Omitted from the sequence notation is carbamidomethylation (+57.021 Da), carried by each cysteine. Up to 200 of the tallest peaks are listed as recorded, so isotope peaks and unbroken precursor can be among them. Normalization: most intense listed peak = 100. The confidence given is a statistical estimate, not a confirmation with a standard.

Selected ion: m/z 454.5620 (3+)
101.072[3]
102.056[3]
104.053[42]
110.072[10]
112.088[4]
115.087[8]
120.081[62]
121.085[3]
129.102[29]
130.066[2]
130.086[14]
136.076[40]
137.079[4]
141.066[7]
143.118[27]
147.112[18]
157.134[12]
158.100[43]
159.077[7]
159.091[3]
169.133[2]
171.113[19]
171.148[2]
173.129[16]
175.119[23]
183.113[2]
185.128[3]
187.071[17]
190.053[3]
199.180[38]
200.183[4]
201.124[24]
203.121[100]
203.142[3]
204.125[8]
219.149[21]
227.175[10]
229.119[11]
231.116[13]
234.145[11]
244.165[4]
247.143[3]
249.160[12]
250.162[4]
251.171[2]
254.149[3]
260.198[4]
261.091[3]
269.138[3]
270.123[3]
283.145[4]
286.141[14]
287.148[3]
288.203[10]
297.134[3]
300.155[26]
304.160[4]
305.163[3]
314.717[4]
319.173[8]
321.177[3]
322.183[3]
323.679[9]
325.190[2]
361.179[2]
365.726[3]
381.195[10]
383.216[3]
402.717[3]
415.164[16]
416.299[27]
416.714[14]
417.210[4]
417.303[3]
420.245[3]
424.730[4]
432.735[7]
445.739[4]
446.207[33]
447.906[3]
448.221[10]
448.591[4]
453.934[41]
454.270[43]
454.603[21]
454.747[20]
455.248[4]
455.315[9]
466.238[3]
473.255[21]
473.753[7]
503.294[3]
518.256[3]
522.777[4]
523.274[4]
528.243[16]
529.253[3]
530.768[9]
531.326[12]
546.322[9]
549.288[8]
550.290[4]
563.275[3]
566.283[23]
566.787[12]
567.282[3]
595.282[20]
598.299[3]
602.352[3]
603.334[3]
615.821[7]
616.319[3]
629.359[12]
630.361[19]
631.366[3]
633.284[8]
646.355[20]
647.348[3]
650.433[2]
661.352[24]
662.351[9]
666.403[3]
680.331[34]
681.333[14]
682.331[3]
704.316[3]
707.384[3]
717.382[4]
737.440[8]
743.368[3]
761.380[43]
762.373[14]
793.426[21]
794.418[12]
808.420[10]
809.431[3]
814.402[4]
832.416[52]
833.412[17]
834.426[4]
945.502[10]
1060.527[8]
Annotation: 147.112 y_1, 416.299 y_3, 531.326 y_4, 646.355 y_5, 323.679 y_5++, 761.380 y_6, 381.195 y_6++, 832.416 y_7, 416.714 y_7++, 945.502 y_8, 473.255 y_8++, 1060.527 y_9, 530.768 y_9++, 566.283 y_10++, 615.821 y_11++, 231.116 b_2, 129.102 y_1-H2O, 130.086 y_1-NH3, 743.368 y_6-H2O, 814.402 y_7-H2O, 203.121 a_2, 286.141 int(VAD), 300.155 int(ADL), 104.053 imm(M), 112.088 imm(R-NH3), 204.125 a_2 13C, 417.303 y_3 13C, 473.753 y_8++ 13C, 566.787 y_10++ 13C, 616.319 y_11++ 13C, 833.412 y_7 13C
ID: MVADLADDDLRK
Conf.: confident, 99%
Modified residues: none | Molecular formula: C56H96N16O21S | Calculated monoisotopic mass: 1360.6657 Da | Error: -1.1 ppm | Bonds covered: 10 of 11 | Residues the ladder does not order: L10-R11

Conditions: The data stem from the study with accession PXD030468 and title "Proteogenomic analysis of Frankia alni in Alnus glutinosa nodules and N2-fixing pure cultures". The biological source of the sample is Frankia alni. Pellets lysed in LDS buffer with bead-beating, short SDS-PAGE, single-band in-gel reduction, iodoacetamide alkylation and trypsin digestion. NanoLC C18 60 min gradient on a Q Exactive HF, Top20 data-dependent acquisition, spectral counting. Experimental condition: strain: ACN14a. The peptides result from digestion with trypsin. Measured on Q Exactive HF.